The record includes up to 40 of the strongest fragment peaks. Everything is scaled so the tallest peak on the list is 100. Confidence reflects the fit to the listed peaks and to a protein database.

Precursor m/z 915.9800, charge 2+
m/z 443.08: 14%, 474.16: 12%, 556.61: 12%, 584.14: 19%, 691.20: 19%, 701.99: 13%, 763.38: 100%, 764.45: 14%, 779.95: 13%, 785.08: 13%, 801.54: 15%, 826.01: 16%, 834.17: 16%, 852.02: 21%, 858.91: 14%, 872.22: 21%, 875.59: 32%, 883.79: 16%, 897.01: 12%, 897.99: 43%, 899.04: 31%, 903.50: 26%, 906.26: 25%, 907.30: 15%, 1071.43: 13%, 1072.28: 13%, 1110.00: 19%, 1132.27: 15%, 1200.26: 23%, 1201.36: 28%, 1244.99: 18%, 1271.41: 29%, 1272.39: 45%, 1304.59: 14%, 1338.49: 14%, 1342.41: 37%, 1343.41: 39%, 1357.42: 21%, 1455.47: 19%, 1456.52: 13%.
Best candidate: EM(+15.99)VIAAENEQILDLVK, 0.90
Modified residues: oxidation on M2; Monoisotopic mass: 1829.9445 Da; Share of listed intensity explained: 23%; Bond coverage: 6 of 15; Protein match: AB hydrolase-1 domain-containing protein (KP509_11G052700, A0A8T2TSZ3); Organism: Ceratopteris richardii; Order not shown by the fragments: E1-V3, N8-L12, D13-K16
Peaks accounted for:
474.16: y4
1071.43: y9
1200.26: y10
1271.41: y11
1342.41: y12
1455.47: y13
1357.42: b12
1343.41: y12 M+1
1456.52: y13 M+1

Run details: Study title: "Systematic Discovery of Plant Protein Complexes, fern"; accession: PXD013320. Species: Ceratopteris richardii. Sample conditions: run type: fraction series; material: frond extract; extract: native extract, size exclusion chromatography. The enzyme used for digestion was trypsin. The instrument in this experiment was Orbitrap Fusion. The fragment scans are low resolution (about ±0.5 m/z).